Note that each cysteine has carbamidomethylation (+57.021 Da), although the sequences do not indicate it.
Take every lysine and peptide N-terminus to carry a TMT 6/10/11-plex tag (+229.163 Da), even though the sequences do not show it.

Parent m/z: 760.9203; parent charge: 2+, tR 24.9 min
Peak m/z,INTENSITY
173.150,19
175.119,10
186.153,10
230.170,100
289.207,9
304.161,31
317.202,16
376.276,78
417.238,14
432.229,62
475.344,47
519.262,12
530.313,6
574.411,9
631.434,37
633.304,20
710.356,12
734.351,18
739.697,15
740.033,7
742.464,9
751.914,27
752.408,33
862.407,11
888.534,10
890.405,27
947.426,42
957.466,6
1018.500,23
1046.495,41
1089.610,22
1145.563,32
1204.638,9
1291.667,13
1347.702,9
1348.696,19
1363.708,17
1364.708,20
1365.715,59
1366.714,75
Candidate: SDSNEQGVVK (99%)
Mods: only the fixed ones | Chemical formula: C58[13C]8H111N15[15N]2O23 | Mass error: +0.8 ppm | Intensity explained: 65% | Backbone bonds with an ion: 8 of 9 | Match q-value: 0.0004 | Protein's organism: Rattus norvegicus
Matched peaks:
m/z 230.170: whole tag
m/z 289.207: a1
m/z 317.202: b1
m/z 376.276: y1
m/z 432.229: b2
m/z 475.344: y2
m/z 519.262: b3
m/z 574.411: y3
m/z 631.434: y4
m/z 633.304: b4
m/z 742.464: y5-NH3
m/z 751.914: precursor-H2O++
m/z 752.408: precursor-NH3++
m/z 862.407: a6
m/z 888.534: y6
m/z 890.405: b6
m/z 947.426: b7
m/z 1018.500: a8
m/z 1046.495: b8
m/z 1089.610: y8
m/z 1145.563: b9
m/z 1204.638: y9

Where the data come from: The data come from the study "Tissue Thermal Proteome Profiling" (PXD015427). Biological source: Rattus norvegicus. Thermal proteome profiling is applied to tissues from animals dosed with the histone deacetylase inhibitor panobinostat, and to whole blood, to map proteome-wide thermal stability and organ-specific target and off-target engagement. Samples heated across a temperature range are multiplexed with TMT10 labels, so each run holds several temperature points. The protease here was trypsin. The spectra come from Q Exactive, and fragmentation was by HCD.